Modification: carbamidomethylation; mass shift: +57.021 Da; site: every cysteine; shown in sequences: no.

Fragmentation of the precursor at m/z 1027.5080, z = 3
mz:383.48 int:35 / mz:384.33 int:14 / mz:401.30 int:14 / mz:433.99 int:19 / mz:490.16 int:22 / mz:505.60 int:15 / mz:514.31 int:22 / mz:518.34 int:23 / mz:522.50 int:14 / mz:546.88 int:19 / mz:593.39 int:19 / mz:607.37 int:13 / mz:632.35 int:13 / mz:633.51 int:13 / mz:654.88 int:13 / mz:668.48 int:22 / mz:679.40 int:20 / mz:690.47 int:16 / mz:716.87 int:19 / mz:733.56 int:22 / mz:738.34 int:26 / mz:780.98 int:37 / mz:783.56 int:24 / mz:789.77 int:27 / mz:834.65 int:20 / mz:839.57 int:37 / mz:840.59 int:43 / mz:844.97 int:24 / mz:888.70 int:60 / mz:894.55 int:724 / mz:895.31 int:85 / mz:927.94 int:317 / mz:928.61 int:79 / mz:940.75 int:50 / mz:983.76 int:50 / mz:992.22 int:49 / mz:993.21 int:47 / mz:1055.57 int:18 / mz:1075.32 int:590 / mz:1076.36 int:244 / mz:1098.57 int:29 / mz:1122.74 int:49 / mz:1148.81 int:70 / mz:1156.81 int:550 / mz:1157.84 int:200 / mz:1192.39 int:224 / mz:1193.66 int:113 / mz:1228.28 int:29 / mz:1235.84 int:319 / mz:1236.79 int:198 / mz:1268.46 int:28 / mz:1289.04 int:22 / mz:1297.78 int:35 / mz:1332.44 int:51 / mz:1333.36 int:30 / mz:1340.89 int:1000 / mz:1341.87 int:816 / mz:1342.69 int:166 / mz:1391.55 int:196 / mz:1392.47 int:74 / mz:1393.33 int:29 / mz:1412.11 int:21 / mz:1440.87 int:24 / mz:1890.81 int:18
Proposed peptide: EAVTPLSAYPGDESVASHFALVTAYEDIK
Certainty: 90%
Mods: none | Formula: C139H210N32O47 | Monoisotopic mass: 3079.5026 Da | Mass error: -0.1 ppm | Bonds covered: 12 of 28 | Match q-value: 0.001
Peak identities: 1340.89: y25^2+ | 894.55: y25^3+ | 1075.32: y20^2+ | 1156.81: y21^2+ | 1235.84: y23^2+ | 927.94: y26^3+ | 1192.39: y22^2+ | 1391.55: y26^2+ | 940.75: y17^2+ | 1122.74: y10 | 839.57: y7 | 738.34: y6 | 1440.87: y27^2+ | 1289.04: b25^2+ | 401.30: b4

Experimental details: Organism(s): Mus musculus. Recorded for this sample: material: testis; treatment: anti-ASB1 immunoprecipitation; extract: immunoprecipitate, in-gel tryptic digest. Digest: trypsin. The peptides were measured on LTQ Orbitrap Velos. The fragment scans are low resolution (about ±0.5 m/z).